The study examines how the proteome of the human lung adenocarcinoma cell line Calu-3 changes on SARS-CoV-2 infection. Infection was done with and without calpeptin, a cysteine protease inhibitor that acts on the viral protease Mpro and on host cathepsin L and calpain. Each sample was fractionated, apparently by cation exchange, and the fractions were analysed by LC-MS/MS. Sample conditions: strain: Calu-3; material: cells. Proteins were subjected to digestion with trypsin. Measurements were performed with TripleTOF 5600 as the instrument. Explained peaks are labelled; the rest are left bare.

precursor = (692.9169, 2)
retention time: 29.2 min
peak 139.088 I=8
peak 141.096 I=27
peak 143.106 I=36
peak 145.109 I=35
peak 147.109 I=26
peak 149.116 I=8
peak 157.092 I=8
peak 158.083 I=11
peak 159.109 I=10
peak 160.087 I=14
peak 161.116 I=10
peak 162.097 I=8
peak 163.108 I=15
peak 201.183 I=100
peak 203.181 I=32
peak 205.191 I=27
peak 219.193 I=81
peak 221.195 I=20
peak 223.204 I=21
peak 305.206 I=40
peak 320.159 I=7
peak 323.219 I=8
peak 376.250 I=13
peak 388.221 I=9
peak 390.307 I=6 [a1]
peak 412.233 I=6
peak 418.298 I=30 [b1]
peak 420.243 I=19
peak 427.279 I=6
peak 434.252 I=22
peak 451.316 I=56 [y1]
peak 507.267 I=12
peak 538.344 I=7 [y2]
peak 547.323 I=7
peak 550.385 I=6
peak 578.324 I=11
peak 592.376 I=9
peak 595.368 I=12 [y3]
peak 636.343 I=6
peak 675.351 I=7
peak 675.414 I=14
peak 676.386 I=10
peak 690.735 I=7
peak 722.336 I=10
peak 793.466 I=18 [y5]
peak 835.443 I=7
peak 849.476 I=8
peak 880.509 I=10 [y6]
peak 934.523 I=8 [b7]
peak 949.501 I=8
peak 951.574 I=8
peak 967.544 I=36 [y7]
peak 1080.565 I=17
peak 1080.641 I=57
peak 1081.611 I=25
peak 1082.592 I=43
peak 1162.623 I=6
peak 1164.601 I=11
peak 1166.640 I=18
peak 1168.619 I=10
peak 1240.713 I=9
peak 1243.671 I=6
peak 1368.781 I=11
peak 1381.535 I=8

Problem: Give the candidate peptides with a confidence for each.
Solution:
* (+304.21)-ISSPTGSK(+304.21) (prob. 98%)

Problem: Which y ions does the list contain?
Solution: y1, y2, y3, y5, y6 and y7.

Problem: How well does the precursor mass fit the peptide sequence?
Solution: With a calculated m/z of 692.9164, the error comes to +0.7 ppm.

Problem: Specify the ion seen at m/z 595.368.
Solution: Identity of m/z 595.368: y3 - the last 3 residues (GSK), charge 1+.